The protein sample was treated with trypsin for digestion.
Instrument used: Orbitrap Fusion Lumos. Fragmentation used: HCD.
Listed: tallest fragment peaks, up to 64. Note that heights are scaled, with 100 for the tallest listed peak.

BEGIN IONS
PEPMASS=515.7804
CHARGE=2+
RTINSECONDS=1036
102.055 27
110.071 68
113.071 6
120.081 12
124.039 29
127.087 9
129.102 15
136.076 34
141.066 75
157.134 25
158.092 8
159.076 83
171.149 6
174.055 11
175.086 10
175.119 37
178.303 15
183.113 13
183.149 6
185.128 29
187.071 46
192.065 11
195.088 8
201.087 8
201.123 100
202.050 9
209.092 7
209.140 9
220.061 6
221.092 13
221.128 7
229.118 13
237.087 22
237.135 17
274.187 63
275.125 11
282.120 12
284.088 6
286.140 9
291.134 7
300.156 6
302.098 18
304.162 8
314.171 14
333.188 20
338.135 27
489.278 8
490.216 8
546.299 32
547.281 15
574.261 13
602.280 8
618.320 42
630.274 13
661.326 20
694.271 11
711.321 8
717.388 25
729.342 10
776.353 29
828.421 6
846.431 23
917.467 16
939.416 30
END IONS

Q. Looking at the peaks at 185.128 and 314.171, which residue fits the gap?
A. Delta = 129.043; match: glutamate (E) (residue mass 129.043).

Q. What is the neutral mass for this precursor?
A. It is 1029.546 Da, since (m/z − 1.00728) × 2 gives that value.

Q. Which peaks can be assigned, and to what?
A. 175.119 = y1 +R | 274.187 = y2 +V | 547.281 = y5 +TGD | 618.320 = y6 +A | 717.388 = y7 +V | 846.431 = y8 +E | 917.467 = y9 +A | 185.128 = b2 +LA | 314.171 = b3 +E | 158.092 = y1-NH3 | 828.421 = y8-H2O | 157.134 = a2 | 300.156 = internal AEV | 102.055 = imm(E)

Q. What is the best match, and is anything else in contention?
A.
* LAEVATGDVR: 99%